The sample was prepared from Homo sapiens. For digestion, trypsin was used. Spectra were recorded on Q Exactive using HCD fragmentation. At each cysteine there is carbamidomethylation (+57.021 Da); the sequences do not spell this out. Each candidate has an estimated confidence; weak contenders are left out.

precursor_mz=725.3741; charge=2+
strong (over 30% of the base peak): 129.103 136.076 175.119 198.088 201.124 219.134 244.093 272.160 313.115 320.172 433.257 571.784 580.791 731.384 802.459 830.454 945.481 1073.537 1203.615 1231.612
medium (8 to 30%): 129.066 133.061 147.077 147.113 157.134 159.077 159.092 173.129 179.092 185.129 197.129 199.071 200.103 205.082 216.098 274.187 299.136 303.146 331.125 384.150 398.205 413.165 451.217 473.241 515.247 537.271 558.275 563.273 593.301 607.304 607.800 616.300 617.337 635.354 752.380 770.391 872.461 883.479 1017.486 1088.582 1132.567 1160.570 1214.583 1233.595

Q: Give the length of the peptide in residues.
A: Residue count: 13.

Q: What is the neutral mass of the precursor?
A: The neutral mass is 1448.734 Da, from (m/z − 1.00728) × 2.

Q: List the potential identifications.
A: YRLPSNVDQSALS (confident, 99%)

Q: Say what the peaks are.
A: 830.454 [b7+], 1231.612 [b11+], 945.481 [b8+], 136.076 [imm Y], 219.134 [y2+], 731.384 [b6+], 244.093 [int DQ], 802.459 [a7+], 1073.537 [b9+], 313.115 [int DQS-H2O], 1203.615 [a11+], 320.172 [b2+], 580.791 [b10++], 433.257 [b3+], 198.088 [int QS-H2O], 571.784 [b10-H2O++], 272.160 [y3-H2O+], 201.124 [y2-H2O+], 303.146 [b2-NH3+], 216.098 [int QS], 159.077 [int SA], 616.300 [b11++], 1160.570 [b10+], 607.800 [b11-NH3++], 157.134 [int AL-CO], 537.271 [b9++], 185.129 [int AL], 607.304 [b11-H2O++], 331.125 [int DQS], 299.136 [int PSN], 617.337 [b5+], 398.205 [int PSNV], 1214.583 [b11-NH3+], 1017.486 [y10+], 473.241 [b8++]

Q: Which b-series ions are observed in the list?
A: b2, b3, b5, b6, b7, b8, b9, b10 and b11.

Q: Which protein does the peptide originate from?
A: Alpha-crystallin A chain (CRYAA, P02489), residues 118 to 130.

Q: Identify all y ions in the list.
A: y2 and y10.